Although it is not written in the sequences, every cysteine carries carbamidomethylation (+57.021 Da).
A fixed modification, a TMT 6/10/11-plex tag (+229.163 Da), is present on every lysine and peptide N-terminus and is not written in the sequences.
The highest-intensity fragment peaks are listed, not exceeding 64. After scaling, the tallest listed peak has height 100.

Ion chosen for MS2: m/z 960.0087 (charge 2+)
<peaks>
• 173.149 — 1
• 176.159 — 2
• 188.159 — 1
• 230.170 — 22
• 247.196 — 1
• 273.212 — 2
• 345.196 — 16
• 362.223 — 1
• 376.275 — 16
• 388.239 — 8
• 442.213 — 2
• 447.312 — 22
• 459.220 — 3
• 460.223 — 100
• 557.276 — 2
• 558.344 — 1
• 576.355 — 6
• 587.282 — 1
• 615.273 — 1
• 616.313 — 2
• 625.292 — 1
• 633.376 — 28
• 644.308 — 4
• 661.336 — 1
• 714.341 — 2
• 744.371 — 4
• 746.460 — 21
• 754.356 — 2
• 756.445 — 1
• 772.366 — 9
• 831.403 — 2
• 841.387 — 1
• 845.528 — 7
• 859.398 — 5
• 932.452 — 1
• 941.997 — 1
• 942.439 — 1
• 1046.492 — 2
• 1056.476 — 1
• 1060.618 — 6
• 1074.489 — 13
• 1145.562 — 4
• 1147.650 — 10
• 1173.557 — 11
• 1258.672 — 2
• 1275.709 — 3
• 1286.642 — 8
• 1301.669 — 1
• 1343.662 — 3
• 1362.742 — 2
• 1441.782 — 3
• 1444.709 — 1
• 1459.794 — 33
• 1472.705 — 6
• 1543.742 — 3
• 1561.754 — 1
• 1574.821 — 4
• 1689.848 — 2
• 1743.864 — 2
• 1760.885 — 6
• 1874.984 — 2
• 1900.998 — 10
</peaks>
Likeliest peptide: DDPSQSTNVLGEAK
Estimated confidence: confident
Modified residues: only the fixed ones; Formula: C75[13C]8H137N19[15N]2O30; Mass error: -1.1 ppm; Bond coverage: 12 of 13; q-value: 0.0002; Residues the ladder does not order: T7-N8
Peak identities: 376.275 is y1; 447.312 is y2; 576.355 is y3; 633.376 is y4; 746.460 is y5; 845.528 is y6; 1060.618 is y8; 1147.650 is y9; 1275.709 is y10; 1362.742 is y11; 1459.794 is y12; 1574.821 is y13; 345.196 is b1; 460.223 is b2; 557.276 is b3; 644.308 is b4; 772.366 is b5; 859.398 is b6; 1074.489 is b8; 1173.557 is b9; 1286.642 is b10; 1343.662 is b11; 1472.705 is b12; 1543.742 is b13; 558.344 is y3-H2O; 1258.672 is y10-NH3; 1441.782 is y12-H2O; 442.213 is b2-H2O; 754.356 is b5-H2O; 841.387 is b6-H2O; 942.439 is b7-H2O; 1056.476 is b8-H2O; 616.313 is a4; 744.371 is a5; 831.403 is a6; 1046.492 is a8; 1145.562 is a9; 1444.709 is a12; 615.273 is internal-PSQSTN; 230.170 is whole tag

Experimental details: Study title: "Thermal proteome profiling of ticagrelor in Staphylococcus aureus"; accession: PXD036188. This one is from Staphylococcus aureus. Recorded for this sample: tmt mix: ticagrelor doses and temperatures (2D thermal proteome profiling). The protease used was trypsin. Analysis was carried out on Q Exactive.